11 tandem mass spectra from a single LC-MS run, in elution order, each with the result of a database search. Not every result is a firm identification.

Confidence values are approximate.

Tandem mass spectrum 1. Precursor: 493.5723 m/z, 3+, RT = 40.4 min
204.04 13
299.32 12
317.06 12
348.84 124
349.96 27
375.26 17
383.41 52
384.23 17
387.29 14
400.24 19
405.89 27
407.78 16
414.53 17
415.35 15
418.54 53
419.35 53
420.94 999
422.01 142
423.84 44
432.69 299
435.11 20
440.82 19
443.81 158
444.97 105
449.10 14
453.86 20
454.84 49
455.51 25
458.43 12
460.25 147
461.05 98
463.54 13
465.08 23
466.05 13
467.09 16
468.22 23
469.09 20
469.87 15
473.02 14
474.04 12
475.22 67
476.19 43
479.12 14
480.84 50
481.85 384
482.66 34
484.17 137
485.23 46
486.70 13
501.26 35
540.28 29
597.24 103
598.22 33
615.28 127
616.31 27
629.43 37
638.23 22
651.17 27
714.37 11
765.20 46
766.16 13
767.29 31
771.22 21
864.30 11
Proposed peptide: RS(ph)PTENVNTPVGK
How sure: probable, 90%
Other candidates: RSPT(ph)ENVNTPVGK (unlikely, 10%)
The peaks do not settle the modification site.
Monoisotopic mass: 1477.6926 Da | Matched intensity: 52% | Protein's organism: Mus musculus
Interpreted peaks (best match): 420.94 = b3, 432.69 = b7++, 422.01 = b3 M+1, 484.17 = y5-NH3, 615.28 = y6, 348.84 = y7-H2O++, 597.24 = y6-H2O, 485.23 = y5-NH3 M+1, 765.20 = b6, 501.26 = y5, 598.22 = y6-H2O M+1, 651.17 = b5, 616.31 = y6 M+1, 638.23 = b11++

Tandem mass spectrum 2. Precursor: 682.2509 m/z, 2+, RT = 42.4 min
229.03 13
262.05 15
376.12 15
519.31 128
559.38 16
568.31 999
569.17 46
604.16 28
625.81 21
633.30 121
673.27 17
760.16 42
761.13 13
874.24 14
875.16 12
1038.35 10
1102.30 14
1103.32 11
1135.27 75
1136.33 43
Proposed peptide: LDPYDSS(ph)EDDK
How sure: possible, 55%
Other candidates: LDPYDS(ph)SEDDK (possible, 40%)
The peaks do not settle the modification site.
Protein's organism: Mus musculus
Interpreted peaks (best match): 568.31 = y9++, 519.31 = y9-H3PO4++, 633.30 = parent-H3PO4++, 1135.27 = y9, 1136.33 = y9 M+1, 604.16 = b5, 625.81 = y10++, 262.05 = y2, 1102.30 = b9, 229.03 = b2, 1103.32 = b9 M+1

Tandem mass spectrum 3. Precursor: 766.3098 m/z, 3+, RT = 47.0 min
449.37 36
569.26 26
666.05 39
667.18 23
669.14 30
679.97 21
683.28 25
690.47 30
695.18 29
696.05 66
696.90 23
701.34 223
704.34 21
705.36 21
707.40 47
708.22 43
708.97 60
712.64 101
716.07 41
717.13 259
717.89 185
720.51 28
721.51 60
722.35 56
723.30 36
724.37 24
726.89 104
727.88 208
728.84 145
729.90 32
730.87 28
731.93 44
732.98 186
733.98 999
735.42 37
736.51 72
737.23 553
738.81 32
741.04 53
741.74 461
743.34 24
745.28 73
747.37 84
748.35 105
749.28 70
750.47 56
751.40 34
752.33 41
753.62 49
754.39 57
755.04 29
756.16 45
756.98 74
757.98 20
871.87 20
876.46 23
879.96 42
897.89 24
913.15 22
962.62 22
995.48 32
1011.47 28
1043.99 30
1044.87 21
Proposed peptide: LPS(ph)SSSEM(ox)GSQDGS(ph)PLRETR
How sure: unlikely, 15%
Other candidates: LPSSSSEM(ox)GS(ph)QDGS(ph)PLRETR (unlikely, 15%); LPSS(ph)SSEM(ox)GSQDGS(ph)PLRETR (unlikely, 10%); LPSSSS(ph)EM(ox)GSQDGS(ph)PLRETR (unlikely, 5%); anything else (possible, 55%)
The peaks do not settle the modification site.
Interpreted peaks (best match): 733.98 = parent-H3PO4+++, 995.48 = y8, 897.89 = b17-H3PO4++, 962.62 = b18-H3PO4++

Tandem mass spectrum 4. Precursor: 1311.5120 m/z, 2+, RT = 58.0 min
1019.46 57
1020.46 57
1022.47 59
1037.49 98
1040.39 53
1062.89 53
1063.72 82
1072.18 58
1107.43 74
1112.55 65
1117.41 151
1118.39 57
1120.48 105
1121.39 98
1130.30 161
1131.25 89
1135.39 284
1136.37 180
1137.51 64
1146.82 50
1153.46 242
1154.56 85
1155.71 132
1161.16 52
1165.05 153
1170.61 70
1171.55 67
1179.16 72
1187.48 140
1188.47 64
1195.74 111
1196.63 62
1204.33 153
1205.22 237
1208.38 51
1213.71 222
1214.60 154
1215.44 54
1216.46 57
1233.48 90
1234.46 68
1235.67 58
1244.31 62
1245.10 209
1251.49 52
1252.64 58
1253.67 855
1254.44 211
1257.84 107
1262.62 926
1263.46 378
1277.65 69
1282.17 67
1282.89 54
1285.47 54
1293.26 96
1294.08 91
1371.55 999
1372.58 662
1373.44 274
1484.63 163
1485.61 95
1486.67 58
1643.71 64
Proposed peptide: TLSQS(ph)SES(ph)GTLPSGPPGHTM(ox)EVSC(cam)
How sure: unlikely, 25%
Other candidates: TLSQSS(ph)ES(ph)GTLPSGPPGHTM(ox)EVSC(cam) (unlikely, 20%); TLSQS(ph)S(ph)ESGTLPSGPPGHTM(ox)EVSC(cam) (unlikely, 15%); TLS(ph)QSSES(ph)GTLPSGPPGHTM(ox)EVSC(cam) (unlikely, 5%); anything else (unlikely, 35%)
The peaks do not settle the modification site.
Interpreted peaks (best match): 1371.55 = y13, 1262.62 = parent-H3PO4++, 1372.58 = y13 M+1, 1153.46 = b11-H3PO4, 1484.63 = y14, 1130.30 = y10 or b22-H3PO4++, 1204.33 = y22++, 1187.48 = y11, 1485.61 = y14 M+1, 1233.48 = b11-H2O, 1154.56 = b11-H3PO4 M+1, 1188.47 = y11 M+1, 1040.39 = b10-H3PO4, 1251.49 = b11

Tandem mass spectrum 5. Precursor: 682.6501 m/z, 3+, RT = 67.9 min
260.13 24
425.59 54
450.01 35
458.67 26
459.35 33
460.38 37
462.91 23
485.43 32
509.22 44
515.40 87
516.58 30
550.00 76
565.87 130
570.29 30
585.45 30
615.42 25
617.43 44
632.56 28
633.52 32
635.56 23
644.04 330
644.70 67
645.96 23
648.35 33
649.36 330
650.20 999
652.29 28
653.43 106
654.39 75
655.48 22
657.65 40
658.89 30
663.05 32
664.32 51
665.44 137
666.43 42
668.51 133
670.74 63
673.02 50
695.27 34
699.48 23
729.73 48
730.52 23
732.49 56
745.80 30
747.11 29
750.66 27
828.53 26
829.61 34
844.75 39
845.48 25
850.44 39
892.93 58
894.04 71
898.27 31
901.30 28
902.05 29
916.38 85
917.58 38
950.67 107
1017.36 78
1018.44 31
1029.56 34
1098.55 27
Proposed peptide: M(ox)ERPSISVIS(ph)PTS(ph)PGALK
How sure: probable, 95%
Monoisotopic mass: 2044.9306 Da | Matched intensity: 44% | Protein's organism: Mus musculus
Interpreted peaks: 650.20 = parent-H3PO4+++, 565.87 = y10++, 950.67 = b17++, 515.40 = b9++, 916.38 = b8, 1017.36 = y9, 550.00 = b10-H3PO4++, 894.04 = b16++, 732.49 = b13-H3PO4++, 509.22 = y9++, 850.44 = y8, 917.58 = b8 M+1, 1029.56 = b9, 1018.44 = y9 M+1, 652.29 = y6, 1098.55 = b10-H3PO4, 615.42 = y11++, 260.13 = y2

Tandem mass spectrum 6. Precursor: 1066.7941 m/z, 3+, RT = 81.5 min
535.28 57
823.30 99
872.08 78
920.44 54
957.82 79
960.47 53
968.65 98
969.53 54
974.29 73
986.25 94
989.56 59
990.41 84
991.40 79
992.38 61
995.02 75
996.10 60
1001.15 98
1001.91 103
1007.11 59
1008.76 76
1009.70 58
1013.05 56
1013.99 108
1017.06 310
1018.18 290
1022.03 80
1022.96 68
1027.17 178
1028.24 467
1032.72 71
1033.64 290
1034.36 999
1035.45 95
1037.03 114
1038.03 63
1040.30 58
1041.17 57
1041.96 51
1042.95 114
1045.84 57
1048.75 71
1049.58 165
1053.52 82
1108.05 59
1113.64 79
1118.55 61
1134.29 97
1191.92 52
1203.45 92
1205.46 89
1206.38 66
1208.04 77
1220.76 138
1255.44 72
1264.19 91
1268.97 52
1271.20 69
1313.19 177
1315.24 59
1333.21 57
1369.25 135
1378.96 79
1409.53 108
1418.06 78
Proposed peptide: YTVPLPSPVQDSENLS(ph)GESGSFYEGTDDK
How sure: possible, 45%
Other candidates: YTVPLPS(ph)PVQDSENLSGESGSFYEGTDDK (unlikely, 20%); YTVPLPSPVQDS(ph)ENLSGESGSFYEGTDDK (unlikely, 15%); YTVPLPSPVQDSENLSGES(ph)GSFYEGTDDK (unlikely, 5%)
The peaks do not settle the modification site.
Protein's organism: Mus musculus
Interpreted peaks (best match): 1034.36 = parent-H3PO4+++, 1313.19 = y24++, 1264.19 = y24-H3PO4++, 1205.46 = y11, 957.82 = y17++, 1418.06 = y26++, 974.29 = y8, 1206.38 = y11 M+1, 1118.55 = y10, 535.28 = y5

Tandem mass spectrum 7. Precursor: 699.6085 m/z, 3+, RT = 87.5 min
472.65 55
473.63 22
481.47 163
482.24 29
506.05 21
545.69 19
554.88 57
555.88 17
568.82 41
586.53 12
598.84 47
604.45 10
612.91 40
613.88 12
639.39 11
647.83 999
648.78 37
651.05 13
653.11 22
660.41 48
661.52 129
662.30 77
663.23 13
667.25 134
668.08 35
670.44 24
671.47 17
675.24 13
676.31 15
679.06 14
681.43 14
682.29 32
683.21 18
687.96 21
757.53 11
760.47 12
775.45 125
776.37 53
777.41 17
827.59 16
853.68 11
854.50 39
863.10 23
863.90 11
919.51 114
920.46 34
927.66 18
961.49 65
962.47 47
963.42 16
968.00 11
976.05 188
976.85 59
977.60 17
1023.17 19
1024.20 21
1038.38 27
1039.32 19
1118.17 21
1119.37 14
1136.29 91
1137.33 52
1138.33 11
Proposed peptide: GTGQS(ph)DDS(ph)DIWDDTALIK
How sure: possible, 45%
Other candidates: GT(ph)GQS(ph)DDSDIWDDTALIK (unlikely, 20%); GT(ph)GQSDDS(ph)DIWDDTALIK (unlikely, 20%)
The peaks do not settle the modification site.
Protein's organism: Mus musculus
Interpreted peaks (best match): 976.05 = b17++, 481.47 = y8++, 667.25 = parent-H3PO4+++, 661.52 = b11++, 775.45 = y7, 919.51 = b16++, 1136.29 = b10, 961.49 = y8, 776.37 = y7 M+1, 1137.33 = b10 M+1, 660.41 = y6, 962.47 = y8 M+1, 568.82 = b10++, 612.91 = b11-H3PO4++, 1038.38 = b10-H3PO4, 1039.32 = b10-H3PO4 M+1

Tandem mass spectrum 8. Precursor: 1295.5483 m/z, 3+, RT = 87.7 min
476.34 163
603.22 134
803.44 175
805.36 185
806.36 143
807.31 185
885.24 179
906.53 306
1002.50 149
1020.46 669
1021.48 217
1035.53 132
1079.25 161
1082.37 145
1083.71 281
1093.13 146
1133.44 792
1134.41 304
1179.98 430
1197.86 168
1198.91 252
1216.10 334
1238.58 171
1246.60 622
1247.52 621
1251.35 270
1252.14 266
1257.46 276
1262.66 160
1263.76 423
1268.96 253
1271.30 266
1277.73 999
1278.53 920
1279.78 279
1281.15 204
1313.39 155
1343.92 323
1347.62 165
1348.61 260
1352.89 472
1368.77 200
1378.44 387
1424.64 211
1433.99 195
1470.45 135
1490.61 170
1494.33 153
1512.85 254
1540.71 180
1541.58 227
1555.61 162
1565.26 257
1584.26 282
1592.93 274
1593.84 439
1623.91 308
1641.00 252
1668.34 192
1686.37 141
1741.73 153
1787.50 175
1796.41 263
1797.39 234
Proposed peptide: S(ph)MSEDAGPQESNPSADDFTSESTSDVLNTSLETVTR
How sure: unlikely, 25%
Other candidates: SMSEDAGPQES(ph)NPSADDFTSESTSDVLNTSLETVTR (unlikely, 20%); SMS(ph)EDAGPQESNPSADDFTSESTSDVLNTSLETVTR (unlikely, 20%); SMSEDAGPQESNPSADDFTSES(ph)TSDVLNTSLETVTR (unlikely, 10%); anything else (unlikely, 25%)
The peaks do not settle the modification site.
Interpreted peaks (best match): 1277.73 = y24-H2O++ or b25-H3PO4++, 1133.44 = y10, 1020.46 = y9, 1343.92 = y25++, 906.53 = y8, 1134.41 = y10 M+1, 1592.93 = y30++, 1796.41 = b34-H2O++, 1641.00 = b31++, 1021.48 = y9 M+1, 805.36 = y7, 1540.71 = b29++, 885.24 = b9-H3PO4, 1347.62 = y12, 476.34 = y4, 1313.39 = b12, 1002.50 = y9-H2O, 1470.45 = b15-H3PO4, 603.22 = b6-H3PO4

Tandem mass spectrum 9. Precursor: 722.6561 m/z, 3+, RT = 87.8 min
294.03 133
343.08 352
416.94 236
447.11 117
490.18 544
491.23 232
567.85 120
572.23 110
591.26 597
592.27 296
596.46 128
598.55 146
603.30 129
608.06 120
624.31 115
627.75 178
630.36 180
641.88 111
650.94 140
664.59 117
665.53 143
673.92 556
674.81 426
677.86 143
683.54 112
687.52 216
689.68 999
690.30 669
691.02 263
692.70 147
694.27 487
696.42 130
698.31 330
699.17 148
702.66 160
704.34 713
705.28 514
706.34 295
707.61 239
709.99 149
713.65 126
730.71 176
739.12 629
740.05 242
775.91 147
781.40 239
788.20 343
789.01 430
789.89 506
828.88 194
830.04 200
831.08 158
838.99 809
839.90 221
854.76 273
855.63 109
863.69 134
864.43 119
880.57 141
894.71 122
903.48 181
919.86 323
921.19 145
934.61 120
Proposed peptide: KGS(ph)IS(ph)DGSNILDEVTFPAR
How sure: unlikely, 35%
Other candidates: KGSIS(ph)DGS(ph)NILDEVTFPAR (unlikely, 35%); KGS(ph)ISDGS(ph)NILDEVTFPAR (unlikely, 30%)
The peaks do not settle the modification site.
Protein's organism: Mus musculus
Interpreted peaks (best match): 838.99 = b15++, 739.12 = b13++ or b14-H3PO4++, 591.26 = y5, 490.18 = y4, 789.89 = b15-H3PO4++, 343.08 = y3, 788.20 = b14++, 592.27 = y5 M+1, 491.23 = y4 M+1, 709.99 = y13++, 567.85 = b11-H3PO4++

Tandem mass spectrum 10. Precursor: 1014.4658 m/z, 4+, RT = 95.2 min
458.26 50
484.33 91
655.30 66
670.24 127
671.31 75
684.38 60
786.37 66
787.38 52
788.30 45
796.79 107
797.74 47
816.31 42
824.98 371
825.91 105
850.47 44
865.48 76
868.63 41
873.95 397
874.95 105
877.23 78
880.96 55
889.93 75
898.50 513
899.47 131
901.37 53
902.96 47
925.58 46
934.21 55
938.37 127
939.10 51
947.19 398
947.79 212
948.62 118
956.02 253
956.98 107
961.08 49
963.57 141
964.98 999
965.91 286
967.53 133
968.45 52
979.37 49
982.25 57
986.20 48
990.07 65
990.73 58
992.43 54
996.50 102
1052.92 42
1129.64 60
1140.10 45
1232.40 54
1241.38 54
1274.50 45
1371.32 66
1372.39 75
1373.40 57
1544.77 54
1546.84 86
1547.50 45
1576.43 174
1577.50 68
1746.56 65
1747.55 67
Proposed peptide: QILPTPSLIPTIEEEDS(ph)DEDC(cam)PQGSQQPSLPDPVSR
How sure: possible, 55%
Other candidates: QILPTPSLIPT(ph)IEEEDSDEDC(cam)PQGSQQPSLPDPVSR (unlikely, 25%); QILPTPSLIPTIEEEDSDEDC(cam)PQGS(ph)QQPSLPDPVSR (unlikely, 10%); anything else (unlikely, 10%)
The peaks do not settle the modification site.
Protein's organism: Mus musculus
Interpreted peaks (best match): 963.57 = b9, 967.53 = y9, 670.24 = y6, 796.79 = y15++, 484.33 = y9++, 1546.84 = y27++, 684.38 = y13++, 968.45 = y9 M+1, 458.26 = y4, 1140.10 = y20++, 850.47 = b8

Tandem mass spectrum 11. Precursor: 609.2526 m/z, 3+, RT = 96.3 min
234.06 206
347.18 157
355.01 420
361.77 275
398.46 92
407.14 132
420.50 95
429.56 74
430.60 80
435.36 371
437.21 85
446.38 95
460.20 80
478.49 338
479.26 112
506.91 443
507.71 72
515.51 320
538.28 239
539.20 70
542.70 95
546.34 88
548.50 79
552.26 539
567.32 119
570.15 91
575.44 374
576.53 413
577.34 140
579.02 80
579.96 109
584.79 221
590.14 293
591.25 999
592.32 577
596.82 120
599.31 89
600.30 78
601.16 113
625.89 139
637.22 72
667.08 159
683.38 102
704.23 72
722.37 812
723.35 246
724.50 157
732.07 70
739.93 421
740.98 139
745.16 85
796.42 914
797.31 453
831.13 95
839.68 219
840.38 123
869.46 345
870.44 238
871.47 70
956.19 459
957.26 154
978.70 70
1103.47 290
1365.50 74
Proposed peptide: LT(ph)KRMC(cam)SFY(ph)SSASK
How sure: unlikely, 35%
Other candidates: LT(ph)KRMC(cam)SFYSS(ph)ASK (unlikely, 30%); LT(ph)KRMC(cam)SFYS(ph)SASK (unlikely, 20%); APS(ph)SDEEC(cam)FFDLLSK selected as M+1 (unlikely, 5%)
Protein's organism: Mus musculus
Interpreted peaks (best match): 722.37 = y6, 956.19 = y8, 576.53 = parent-H3PO4+++, 435.36 = y7++, 869.46 = y7, 361.77 = y6++, 723.35 = y6 M+1, 234.06 = y2, 957.26 = y8 M+1, 840.38 = b13++, 430.60 = b7-H3PO4++, 704.23 = y6-H2O

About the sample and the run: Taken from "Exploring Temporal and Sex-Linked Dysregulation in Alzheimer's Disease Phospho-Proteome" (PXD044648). The biological source of the sample is Mus musculus. Sample details: material: hippocampus; time: 9 months of age; extract: TiO2-enriched phosphopeptides. The enzyme used for digestion was trypsin. Instrument: LTQ Orbitrap Elite; fragmentation: CID. Fragment m/z values are accurate only to about 0.5.